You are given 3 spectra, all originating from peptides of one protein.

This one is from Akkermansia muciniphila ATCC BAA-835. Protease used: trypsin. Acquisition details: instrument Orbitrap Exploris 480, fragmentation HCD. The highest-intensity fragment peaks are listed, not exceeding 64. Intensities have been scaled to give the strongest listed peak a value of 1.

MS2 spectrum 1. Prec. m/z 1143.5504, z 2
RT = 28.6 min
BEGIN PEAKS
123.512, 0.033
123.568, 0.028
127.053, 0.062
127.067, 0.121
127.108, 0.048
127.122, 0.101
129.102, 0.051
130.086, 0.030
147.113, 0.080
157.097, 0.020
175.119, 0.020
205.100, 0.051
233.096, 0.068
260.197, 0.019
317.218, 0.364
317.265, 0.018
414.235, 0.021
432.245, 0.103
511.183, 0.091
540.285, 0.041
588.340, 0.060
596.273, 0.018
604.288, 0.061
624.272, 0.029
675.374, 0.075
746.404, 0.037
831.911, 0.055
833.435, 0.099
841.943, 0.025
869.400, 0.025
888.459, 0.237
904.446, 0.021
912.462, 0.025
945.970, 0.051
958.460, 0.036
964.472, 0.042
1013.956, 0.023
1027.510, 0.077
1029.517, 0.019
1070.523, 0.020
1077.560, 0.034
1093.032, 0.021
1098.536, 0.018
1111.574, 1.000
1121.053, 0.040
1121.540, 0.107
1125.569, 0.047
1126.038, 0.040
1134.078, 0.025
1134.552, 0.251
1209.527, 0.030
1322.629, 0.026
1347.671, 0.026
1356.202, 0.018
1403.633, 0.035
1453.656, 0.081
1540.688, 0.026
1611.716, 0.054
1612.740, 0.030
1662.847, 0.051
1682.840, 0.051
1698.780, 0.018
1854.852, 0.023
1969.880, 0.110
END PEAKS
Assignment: TMYDISNNNRLMSASGVDGIK - very high
Peak assignments:
BEGIN PEAKS
123.512, 0.033 <?>
123.568, 0.028 <?>
127.053, 0.062 <?>
127.067, 0.121 <?>
127.108, 0.048 <?>
127.122, 0.101 <?>
129.102, 0.051 <y1-H2O>
130.086, 0.030 <y1-NH3>
147.113, 0.080 <y1>
157.097, 0.020 <internal GV>
175.119, 0.020 <?>
205.100, 0.051 <a2>
233.096, 0.068 <b2>
260.197, 0.019 <y2>
317.218, 0.364 <y3>
317.265, 0.018 <?>
414.235, 0.021 <y4-H2O>
432.245, 0.103 <y4>
511.183, 0.091 <b4>
540.285, 0.041 <?>
588.340, 0.060 <y6>
596.273, 0.018 <b10-H2O²⁺>
604.288, 0.061 <?>
624.272, 0.029 <b5>
675.374, 0.075 <y7>
746.404, 0.037 <y8>
831.911, 0.055 <y16²⁺>
833.435, 0.099 <y9>
841.943, 0.025 <?>
869.400, 0.025 <b16-H2O²⁺>
888.459, 0.237 <y17²⁺>
904.446, 0.021 <?>
912.462, 0.025 <?>
945.970, 0.051 <y18²⁺>
958.460, 0.036 <?>
964.472, 0.042 <y10>
1013.956, 0.023 <b19²⁺>
1027.510, 0.077 <y19²⁺>
1029.517, 0.019 <?>
1070.523, 0.020 <?>
1077.560, 0.034 <y11>
1093.032, 0.021 <y20²⁺>
1098.536, 0.018 <?>
1111.574, 1.000 <?>
1121.053, 0.040 <?>
1121.540, 0.107 <?>
1125.569, 0.047 <?>
1126.038, 0.040 <?>
1134.078, 0.025 <?>
1134.552, 0.251 <p-H2O²⁺>
1209.527, 0.030 <b10>
1322.629, 0.026 <b11>
1347.671, 0.026 <?>
1356.202, 0.018 <?>
1403.633, 0.035 <?>
1453.656, 0.081 <b12>
1540.688, 0.026 <b13>
1611.716, 0.054 <b14>
1612.740, 0.030 <?>
1662.847, 0.051 <y16>
1682.840, 0.051 <?>
1698.780, 0.018 <b15>
1854.852, 0.023 <b17>
1969.880, 0.110 <b18>
END PEAKS

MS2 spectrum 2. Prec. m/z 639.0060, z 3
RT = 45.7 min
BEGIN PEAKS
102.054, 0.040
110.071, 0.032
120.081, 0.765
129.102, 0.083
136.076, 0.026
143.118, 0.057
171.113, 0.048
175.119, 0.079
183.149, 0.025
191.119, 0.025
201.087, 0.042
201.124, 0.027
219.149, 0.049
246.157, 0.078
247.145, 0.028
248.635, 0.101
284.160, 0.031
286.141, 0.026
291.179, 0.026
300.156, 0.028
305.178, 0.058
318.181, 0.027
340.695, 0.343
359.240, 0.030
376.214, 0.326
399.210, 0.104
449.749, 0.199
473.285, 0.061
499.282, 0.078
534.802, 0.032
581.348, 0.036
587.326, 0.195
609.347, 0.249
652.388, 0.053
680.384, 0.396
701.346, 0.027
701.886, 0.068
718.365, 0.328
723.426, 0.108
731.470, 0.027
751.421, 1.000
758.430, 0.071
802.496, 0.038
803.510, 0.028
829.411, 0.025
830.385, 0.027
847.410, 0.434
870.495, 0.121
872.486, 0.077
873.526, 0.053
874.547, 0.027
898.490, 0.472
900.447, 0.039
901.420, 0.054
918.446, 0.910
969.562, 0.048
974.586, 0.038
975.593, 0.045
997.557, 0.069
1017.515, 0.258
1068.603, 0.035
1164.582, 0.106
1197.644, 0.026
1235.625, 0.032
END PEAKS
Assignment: RGGGAPIAAFVAEMNNLAR - very high
Peak assignments:
BEGIN PEAKS
102.054, 0.040 <imm E>
110.071, 0.032 <?>
120.081, 0.765 <imm F>
129.102, 0.083 <?>
136.076, 0.026 <?>
143.118, 0.057 <internal VA-CO>
171.113, 0.048 <internal VA>
175.119, 0.079 <y1>
183.149, 0.025 <?>
191.119, 0.025 <?>
201.087, 0.042 <internal AE>
201.124, 0.027 <?>
219.149, 0.049 <internal FV-CO>
246.157, 0.078 <y2>
247.145, 0.028 <internal FV>
248.635, 0.101 <b6²⁺>
284.160, 0.031 <?>
286.141, 0.026 <?>
291.179, 0.026 <?>
300.156, 0.028 <internal VAE>
305.178, 0.058 <b7²⁺>
318.181, 0.027 <internal AFV>
340.695, 0.343 <b8²⁺>
359.240, 0.030 <y3>
376.214, 0.326 <b9²⁺>
399.210, 0.104 <b5>
449.749, 0.199 <b10²⁺>
473.285, 0.061 <y4>
499.282, 0.078 <b11²⁺>
534.802, 0.032 <b12²⁺>
581.348, 0.036 <a7>
587.326, 0.195 <y5>
609.347, 0.249 <b7>
652.388, 0.053 <a8>
680.384, 0.396 <b8>
701.346, 0.027 <y6-NH3>
701.886, 0.068 <?>
718.365, 0.328 <y6>
723.426, 0.108 <a9>
731.470, 0.027 <?>
751.421, 1.000 <b9>
758.430, 0.071 <?>
802.496, 0.038 <?>
803.510, 0.028 <?>
829.411, 0.025 <?>
830.385, 0.027 <y7-NH3>
847.410, 0.434 <y7>
870.495, 0.121 <a10>
872.486, 0.077 <?>
873.526, 0.053 <?>
874.547, 0.027 <?>
898.490, 0.472 <b10>
900.447, 0.039 <?>
901.420, 0.054 <y8-NH3>
918.446, 0.910 <y8>
969.562, 0.048 <a11>
974.586, 0.038 <?>
975.593, 0.045 <?>
997.557, 0.069 <b11>
1017.515, 0.258 <y9>
1068.603, 0.035 <b12>
1164.582, 0.106 <y10>
1197.644, 0.026 <b13>
1235.625, 0.032 <y11>
END PEAKS

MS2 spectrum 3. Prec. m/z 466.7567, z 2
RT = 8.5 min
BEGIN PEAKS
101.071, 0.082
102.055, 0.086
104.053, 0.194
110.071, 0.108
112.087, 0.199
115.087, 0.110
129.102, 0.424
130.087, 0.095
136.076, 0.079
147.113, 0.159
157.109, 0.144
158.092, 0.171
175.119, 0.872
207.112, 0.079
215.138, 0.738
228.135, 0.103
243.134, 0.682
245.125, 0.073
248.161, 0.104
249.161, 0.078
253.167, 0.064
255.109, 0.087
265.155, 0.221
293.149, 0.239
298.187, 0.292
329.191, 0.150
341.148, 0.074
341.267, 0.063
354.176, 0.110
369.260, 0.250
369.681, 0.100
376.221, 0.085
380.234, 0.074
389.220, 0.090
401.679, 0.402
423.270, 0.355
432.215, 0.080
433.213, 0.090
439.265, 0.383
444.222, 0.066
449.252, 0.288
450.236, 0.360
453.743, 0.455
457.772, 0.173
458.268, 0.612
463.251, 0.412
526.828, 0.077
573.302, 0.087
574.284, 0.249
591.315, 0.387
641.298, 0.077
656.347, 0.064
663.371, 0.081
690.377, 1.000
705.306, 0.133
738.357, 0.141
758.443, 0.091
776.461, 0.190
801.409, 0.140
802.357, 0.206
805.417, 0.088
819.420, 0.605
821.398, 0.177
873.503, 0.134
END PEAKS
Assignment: IEVQSQTK - very high
Peak assignments:
BEGIN PEAKS
101.071, 0.082 <imm Q>
102.055, 0.086 <imm E>
104.053, 0.194 <?>
110.071, 0.108 <?>
112.087, 0.199 <?>
115.087, 0.110 <?>
129.102, 0.424 <y1-H2O>
130.087, 0.095 <y1-NH3>
136.076, 0.079 <?>
147.113, 0.159 <y1>
157.109, 0.144 <?>
158.092, 0.171 <?>
175.119, 0.872 <?>
207.112, 0.079 <?>
215.138, 0.738 <a2>
228.135, 0.103 <?>
243.134, 0.682 <b2>
245.125, 0.073 <?>
248.161, 0.104 <y2>
249.161, 0.078 <?>
253.167, 0.064 <?>
255.109, 0.087 <?>
265.155, 0.221 <?>
293.149, 0.239 <?>
298.187, 0.292 <?>
329.191, 0.150 <?>
341.148, 0.074 <?>
341.267, 0.063 <?>
354.176, 0.110 <?>
369.260, 0.250 <?>
369.681, 0.100 <?>
376.221, 0.085 <y3>
380.234, 0.074 <?>
389.220, 0.090 <?>
401.679, 0.402 <?>
423.270, 0.355 <?>
432.215, 0.080 <?>
433.213, 0.090 <?>
439.265, 0.383 <?>
444.222, 0.066 <?>
449.252, 0.288 <?>
450.236, 0.360 <?>
453.743, 0.455 <?>
457.772, 0.173 <?>
458.268, 0.612 <?>
463.251, 0.412 <y4>
526.828, 0.077 <?>
573.302, 0.087 <y5-H2O>
574.284, 0.249 <y5-NH3>
591.315, 0.387 <y5>
641.298, 0.077 <?>
656.347, 0.064 <?>
663.371, 0.081 <?>
690.377, 1.000 <y6>
705.306, 0.133 <?>
738.357, 0.141 <?>
758.443, 0.091 <?>
776.461, 0.190 <?>
801.409, 0.140 <y7-H2O>
802.357, 0.206 <?>
805.417, 0.088 <?>
819.420, 0.605 <y7>
821.398, 0.177 <?>
873.503, 0.134 <?>
END PEAKS

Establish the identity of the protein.
Peptidase S11 D-alanyl-D-alanine carboxypeptidase 1 (Amuc_1480, B2UL29).

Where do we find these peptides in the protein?
RGGGAPIAAFVAEMNNLAR (132-150), IEVQSQTK (203-210), TMYDISNNNRLMSASGVDGIK (213-233).

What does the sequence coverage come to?
That is 48 of 323 residues, so 15%.